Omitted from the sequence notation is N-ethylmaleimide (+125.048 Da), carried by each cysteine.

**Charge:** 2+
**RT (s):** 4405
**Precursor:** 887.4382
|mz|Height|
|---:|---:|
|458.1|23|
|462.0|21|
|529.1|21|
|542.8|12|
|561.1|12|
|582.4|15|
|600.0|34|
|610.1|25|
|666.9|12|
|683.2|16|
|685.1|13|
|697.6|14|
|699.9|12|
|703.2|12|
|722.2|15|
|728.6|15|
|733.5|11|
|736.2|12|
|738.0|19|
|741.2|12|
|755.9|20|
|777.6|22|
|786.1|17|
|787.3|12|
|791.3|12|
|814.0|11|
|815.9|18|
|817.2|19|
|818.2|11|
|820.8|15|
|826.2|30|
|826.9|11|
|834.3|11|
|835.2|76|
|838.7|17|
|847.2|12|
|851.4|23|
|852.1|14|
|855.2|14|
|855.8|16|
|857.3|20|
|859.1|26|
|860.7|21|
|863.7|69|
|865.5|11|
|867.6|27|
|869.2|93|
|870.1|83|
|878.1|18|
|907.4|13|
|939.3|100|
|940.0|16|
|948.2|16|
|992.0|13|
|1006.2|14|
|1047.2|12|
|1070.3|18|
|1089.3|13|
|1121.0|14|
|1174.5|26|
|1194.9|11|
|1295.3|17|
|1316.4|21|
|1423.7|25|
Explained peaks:
610.1  y5
835.2  y8
948.2  y9
1174.5  y11
1316.4  y13
458.1  b3
529.1  b4
600.0  b5
826.2  b7
939.3  b8
1295.3  b12
1423.7  b13
462.0  y4-NH3
Rank 1: RWDAAPELPGAMQFGK
Estimated probability: 99%
Close rivals: -
Monoisotopic mass: 1772.8668 Da | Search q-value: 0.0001 | Measured neutral mass: 1772.862 Da | Order taken from the database: R1-D3, P6-E7, P9-A11, F14-K16

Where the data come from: The proteins had been digested by trypsin. Spectra were acquired by CID fragmentation; the instrument was Orbitrap Fusion Lumos. Expect fragment mass errors of up to 0.5 m/z.